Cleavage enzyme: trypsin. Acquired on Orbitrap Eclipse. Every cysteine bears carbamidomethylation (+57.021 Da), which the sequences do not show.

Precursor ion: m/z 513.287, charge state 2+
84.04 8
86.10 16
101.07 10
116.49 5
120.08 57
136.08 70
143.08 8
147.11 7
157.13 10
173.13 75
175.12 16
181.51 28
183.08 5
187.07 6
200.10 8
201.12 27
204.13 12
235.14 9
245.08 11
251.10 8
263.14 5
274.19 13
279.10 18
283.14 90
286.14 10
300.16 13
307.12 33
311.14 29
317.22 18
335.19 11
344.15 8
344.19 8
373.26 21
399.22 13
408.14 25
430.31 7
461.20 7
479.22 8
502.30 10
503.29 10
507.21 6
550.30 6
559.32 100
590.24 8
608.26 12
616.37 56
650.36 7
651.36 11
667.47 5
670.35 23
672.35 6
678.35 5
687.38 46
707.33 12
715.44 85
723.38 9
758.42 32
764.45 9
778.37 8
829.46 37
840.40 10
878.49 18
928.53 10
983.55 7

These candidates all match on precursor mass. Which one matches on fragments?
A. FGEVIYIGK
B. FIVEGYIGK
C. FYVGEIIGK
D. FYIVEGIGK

(C)
Matched fragment ions of the b and y series: 4 for A, 4 for B, 8 for C and 6 for D.

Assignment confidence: 0.99
Peak assignments: 84.04: immonium E-H2O; 86.10: immonium L/I; 120.08: immonium F; 136.08: immonium Y; 147.11: y1; 204.13: y2; 283.14: a2; 286.14: int. VGE; 300.16: int. GEI; 311.14: b2; 317.22: y3; 399.22: int. VGEI; 430.31: y4; 616.37: y6; 715.44: y7; 878.49: y8